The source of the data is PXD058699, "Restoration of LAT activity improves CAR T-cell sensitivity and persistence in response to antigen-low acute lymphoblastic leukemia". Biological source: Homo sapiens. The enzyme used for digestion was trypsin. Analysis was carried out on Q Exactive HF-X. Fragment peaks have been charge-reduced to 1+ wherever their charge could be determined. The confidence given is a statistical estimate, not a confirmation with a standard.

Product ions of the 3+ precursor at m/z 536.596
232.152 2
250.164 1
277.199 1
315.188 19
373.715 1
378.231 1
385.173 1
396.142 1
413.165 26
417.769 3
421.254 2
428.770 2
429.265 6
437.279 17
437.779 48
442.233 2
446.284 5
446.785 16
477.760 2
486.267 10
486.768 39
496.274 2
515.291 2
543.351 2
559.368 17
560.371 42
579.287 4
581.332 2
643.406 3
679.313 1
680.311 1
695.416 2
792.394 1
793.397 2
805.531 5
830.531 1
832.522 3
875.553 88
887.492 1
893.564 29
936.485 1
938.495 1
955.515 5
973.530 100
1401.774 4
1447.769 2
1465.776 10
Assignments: 378.231 = y4-CH4SO+, 385.173 = b7++, 442.233 = y4+, 515.291 = y5-CH4SO+, 579.287 = y5+, 936.485 = y8+
Shortlist:
#1 TS[+79.9663]PSK[+4.0251]SPFLHSGM[+15.9949]K[+4.0251], 25%
#2 TSPSK[+4.0251]S[+79.9663]PFLHSGM[+15.9949]K[+4.0251], 10%
#3 T[+79.9663]SPSK[+4.0251]SPFLHSGM[+15.9949]K[+4.0251], 5%
#4 something else, 60%
The peaks do not settle the modification site.
Precursor neutral mass: 1606.766 Da